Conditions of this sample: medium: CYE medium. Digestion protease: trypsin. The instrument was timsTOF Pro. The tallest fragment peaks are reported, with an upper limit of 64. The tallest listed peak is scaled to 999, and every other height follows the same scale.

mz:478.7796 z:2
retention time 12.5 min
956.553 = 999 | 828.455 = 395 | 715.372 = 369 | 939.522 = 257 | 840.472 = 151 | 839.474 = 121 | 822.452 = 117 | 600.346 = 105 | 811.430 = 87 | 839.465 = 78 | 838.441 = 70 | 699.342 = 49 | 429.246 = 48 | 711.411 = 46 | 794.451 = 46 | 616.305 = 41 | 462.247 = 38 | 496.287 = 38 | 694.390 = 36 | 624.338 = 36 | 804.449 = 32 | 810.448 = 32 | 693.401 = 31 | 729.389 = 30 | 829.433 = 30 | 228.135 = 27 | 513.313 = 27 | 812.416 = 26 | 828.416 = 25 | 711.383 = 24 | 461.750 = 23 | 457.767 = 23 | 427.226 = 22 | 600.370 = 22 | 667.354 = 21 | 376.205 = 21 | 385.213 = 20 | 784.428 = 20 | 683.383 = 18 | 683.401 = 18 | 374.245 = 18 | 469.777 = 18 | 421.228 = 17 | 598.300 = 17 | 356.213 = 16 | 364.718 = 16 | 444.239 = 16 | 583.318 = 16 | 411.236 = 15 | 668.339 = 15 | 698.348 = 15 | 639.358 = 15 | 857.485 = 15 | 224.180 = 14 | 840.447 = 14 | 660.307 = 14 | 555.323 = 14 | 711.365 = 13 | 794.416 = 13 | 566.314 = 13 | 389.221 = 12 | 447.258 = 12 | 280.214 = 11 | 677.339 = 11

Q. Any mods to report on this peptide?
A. Nope.

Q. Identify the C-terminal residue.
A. V, valine.

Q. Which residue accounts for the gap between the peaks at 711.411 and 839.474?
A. The match is glutamine (Q): gap 128.063, residue mass 128.059.

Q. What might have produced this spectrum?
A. KLDRPTQV (high, 99%)

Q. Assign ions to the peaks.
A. y4 at 444.24; y5 at 600.35; y6 at 715.37; y7 at 828.46; b4 at 513.31; b6 at 711.41; b6(2+) at 356.21; b7 at 839.47; y2-18 at 228.14; y5-17 at 583.32; y6-17 at 698.35; y7-18 at 810.45; y7-17 at 811.43; b4-17 at 496.29; b6-18 at 693.40; b6-17 at 694.39; b7-17 at 822.45; b7-18(2+) at 411.24; prec-18(2+) at 469.78; prec at 956.55